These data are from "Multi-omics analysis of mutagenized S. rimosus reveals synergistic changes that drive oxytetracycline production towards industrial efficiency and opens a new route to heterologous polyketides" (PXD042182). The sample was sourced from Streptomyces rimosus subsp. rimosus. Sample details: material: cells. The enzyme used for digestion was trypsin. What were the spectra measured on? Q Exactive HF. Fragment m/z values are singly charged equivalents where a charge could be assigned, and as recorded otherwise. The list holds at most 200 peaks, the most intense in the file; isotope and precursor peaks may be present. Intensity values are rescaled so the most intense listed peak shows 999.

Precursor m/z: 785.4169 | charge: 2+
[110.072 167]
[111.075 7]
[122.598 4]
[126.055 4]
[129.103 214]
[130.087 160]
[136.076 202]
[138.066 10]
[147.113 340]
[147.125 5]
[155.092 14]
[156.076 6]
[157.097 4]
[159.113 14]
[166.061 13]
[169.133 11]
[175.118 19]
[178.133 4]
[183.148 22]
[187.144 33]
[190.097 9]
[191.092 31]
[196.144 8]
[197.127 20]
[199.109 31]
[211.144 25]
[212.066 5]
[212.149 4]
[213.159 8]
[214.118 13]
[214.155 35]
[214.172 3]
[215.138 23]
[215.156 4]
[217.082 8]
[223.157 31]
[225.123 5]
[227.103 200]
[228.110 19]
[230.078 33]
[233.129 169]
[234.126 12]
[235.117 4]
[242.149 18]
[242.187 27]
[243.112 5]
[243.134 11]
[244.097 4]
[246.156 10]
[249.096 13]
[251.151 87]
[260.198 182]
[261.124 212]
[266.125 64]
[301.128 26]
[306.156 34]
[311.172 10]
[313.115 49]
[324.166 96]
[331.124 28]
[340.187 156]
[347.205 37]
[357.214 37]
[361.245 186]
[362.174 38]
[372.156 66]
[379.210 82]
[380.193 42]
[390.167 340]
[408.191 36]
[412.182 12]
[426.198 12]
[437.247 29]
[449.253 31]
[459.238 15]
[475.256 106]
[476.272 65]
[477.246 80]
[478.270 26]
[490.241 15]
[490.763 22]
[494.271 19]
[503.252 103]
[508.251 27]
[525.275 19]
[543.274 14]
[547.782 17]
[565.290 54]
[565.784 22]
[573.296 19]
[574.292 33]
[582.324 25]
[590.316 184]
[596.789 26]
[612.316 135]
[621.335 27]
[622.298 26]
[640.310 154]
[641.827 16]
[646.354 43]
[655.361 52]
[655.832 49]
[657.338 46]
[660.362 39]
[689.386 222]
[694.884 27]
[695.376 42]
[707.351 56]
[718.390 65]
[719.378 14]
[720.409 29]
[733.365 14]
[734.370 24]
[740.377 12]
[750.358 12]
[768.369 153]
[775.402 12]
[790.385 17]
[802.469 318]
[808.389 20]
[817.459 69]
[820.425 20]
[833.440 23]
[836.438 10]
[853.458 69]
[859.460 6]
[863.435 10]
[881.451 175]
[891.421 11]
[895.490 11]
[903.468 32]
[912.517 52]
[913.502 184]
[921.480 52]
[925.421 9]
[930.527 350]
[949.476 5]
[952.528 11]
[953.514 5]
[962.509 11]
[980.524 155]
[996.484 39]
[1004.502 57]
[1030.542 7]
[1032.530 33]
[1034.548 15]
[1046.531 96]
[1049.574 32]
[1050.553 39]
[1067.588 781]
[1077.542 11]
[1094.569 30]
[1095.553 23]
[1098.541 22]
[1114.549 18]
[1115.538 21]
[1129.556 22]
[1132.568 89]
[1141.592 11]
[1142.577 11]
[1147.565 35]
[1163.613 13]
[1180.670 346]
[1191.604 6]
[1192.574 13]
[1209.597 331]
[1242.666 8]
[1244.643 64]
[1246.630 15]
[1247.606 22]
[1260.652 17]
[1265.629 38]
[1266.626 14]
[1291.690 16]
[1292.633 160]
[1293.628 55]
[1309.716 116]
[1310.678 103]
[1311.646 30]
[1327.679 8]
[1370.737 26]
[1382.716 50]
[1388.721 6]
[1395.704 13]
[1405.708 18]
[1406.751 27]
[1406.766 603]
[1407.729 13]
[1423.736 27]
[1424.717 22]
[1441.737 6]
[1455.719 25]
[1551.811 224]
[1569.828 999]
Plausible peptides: {"YPELHQLVNDTLK": "99%"}
Chemical formula: C71H112N18O22
Share of listed intensity explained: 78%
Protein match: Superoxide dismutase, Ni (sodN, A0ABY3YYF7)
Taxon: Streptomyces rimosus
Stretches of unproven order: none
Marked peaks: {"147.113": "y1", "260.198": "y2", "361.245": "y3", "476.272": "y4", "590.316": "y5", "689.386": "y6", "802.469": "y7", "930.527": "y8", "1067.588": "y9", "1180.670": "y10", "1309.716": "y11", "655.361": "y11²⁺", "1406.766": "y12", "261.124": "b2", "390.167": "b3", "503.252": "b4", "640.310": "b5", "768.369": "b6", "881.451": "b7", "980.524": "b8", "490.763": "b8²⁺", "1094.569": "b9", "547.782": "b9²⁺", "1209.597": "b10", "1423.736": "b12", "129.103": "y1-H2O", "130.087": "y1-NH3", "242.187": "y2-H2O", "912.517": "y8-H2O", "913.502": "y8-NH3", "1049.574": "y9-H2O", "1050.553": "y9-NH3", "582.324": "y10-NH3²⁺", "646.354": "y11-H2O²⁺", "694.884": "y12-H2O²⁺", "695.376": "y12-NH3²⁺", "243.112": "b2-H2O", "372.156": "b3-H2O", "622.298": "b5-H2O", "750.358": "b6-H2O", "863.435": "b7-H2O", "962.509": "b8-H2O", "1077.542": "b9-NH3", "1192.574": "b10-NH3", "596.789": "b10-NH3²⁺", "1292.633": "b11-H2O", "1405.708": "b12-H2O", "233.129": "a2", "362.174": "a3", "475.256": "a4", "612.316": "a5", "740.377": "a6", "853.458": "a7", "952.528": "a8", "1569.828": "precursor", "187.144": "int TL-CO", "197.127": "int TL-H2O", "199.109": "int PE-CO", "213.159": "int LV", "214.118": "int VN", "214.155": "int QL-CO", "215.138": "int TL", "217.082": "int DT", "223.157": "int LH-CO", "225.123": "int EL-H2O", "227.103": "int PE", "230.078": "int ND", "242.149": "int QL", "243.134": "int EL", "251.151": "int LH", "266.125": "int HQ", "313.115": "int NDT-H2O", "331.124": "int NDT", "340.187": "int PEL", "379.210": "int LHQ", "380.193": "int ELH", "477.246": "int PELH", "508.251": "int ELHQ", "718.390": "int PELHQL", "110.072": "immonium H", "136.076": "immonium Y", "111.075": "immonium H isotope", "215.156": "int QL-CO isotope", "1293.628": "b11-H2O isotope"}